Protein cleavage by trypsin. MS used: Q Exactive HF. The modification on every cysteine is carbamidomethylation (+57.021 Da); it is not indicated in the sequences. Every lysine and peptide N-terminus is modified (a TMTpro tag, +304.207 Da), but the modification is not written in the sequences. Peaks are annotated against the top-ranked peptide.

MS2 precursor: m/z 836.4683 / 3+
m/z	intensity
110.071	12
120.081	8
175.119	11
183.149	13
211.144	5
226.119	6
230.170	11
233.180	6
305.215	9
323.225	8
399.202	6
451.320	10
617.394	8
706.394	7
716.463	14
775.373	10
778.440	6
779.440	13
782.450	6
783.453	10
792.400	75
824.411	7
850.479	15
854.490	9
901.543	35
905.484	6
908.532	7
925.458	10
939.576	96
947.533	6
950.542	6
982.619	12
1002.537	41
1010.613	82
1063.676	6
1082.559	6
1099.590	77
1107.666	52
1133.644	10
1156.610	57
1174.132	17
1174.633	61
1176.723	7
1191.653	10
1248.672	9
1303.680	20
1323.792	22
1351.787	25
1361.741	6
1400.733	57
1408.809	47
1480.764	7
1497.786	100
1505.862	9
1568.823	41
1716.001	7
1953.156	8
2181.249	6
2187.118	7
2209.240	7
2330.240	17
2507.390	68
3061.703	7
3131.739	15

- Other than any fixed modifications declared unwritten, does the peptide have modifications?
  Nope.

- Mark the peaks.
  175.119 y_1, 792.400 y_7, 905.484 y_8, 1002.537 y_9, 1099.590 y_10, 1156.610 y_11, 1303.680 y_12, 1400.733 y_13, 1497.786 y_14, 1568.823 y_15, 939.576 b_3, 1010.613 b_4, 1107.666 b_5, 1351.787 b_7, 1408.809 b_8, 1505.862 b_9, 1716.001 b_11, 775.373 y_7-NH3, 1082.559 y_10-NH3, 1480.764 y_14-NH3, 982.619 a_4, 1323.792 a_7, 2507.390 precursor, 183.149 int PI-CO, 211.144 int PI, 399.202 int PPFG, 120.081 imm(F), 305.215 intact tag

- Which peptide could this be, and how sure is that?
  SKDAPPFGPPIPNGTTFR
Confidence: confident

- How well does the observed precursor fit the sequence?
  The error is +0.1 ppm relative to the theoretical m/z of 836.4683.